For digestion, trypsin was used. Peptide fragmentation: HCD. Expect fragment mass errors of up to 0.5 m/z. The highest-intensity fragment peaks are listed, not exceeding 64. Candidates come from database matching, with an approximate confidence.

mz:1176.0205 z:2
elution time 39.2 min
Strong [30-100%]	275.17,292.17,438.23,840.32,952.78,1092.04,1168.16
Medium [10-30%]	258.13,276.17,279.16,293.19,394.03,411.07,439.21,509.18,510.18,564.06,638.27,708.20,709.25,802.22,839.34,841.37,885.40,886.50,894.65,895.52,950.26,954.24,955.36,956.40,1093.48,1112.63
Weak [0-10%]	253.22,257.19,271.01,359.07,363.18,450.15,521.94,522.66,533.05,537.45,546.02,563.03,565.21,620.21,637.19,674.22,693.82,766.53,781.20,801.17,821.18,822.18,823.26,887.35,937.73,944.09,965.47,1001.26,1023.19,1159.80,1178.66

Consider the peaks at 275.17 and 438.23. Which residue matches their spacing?
The separation is 163.06, consistent with tyrosine (Y) at residue mass 163.06.

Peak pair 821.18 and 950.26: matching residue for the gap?
The residue matching the gap of 129.08 is glutamate (E), residue mass 129.04.

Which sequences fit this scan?
GIYDDQEEYFHDMAQAYKK
Confidence: firm, 99%

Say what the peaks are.
257.19 = y2-H2O, 258.13 = y2-NH3, 275.17 = y2, 438.23 = y3, 509.18 = y4, 564.06 = b5, 620.21 = y5-NH3, 637.19 = y5, 674.22 = b6-H2O, 708.20 = y6, 821.18 = b7, 839.34 = y7, 950.26 = b8, 954.24 = y8, 955.36 = y8 iso1

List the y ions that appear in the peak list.
y2, y3, y4, y5, y6, y7 and y8.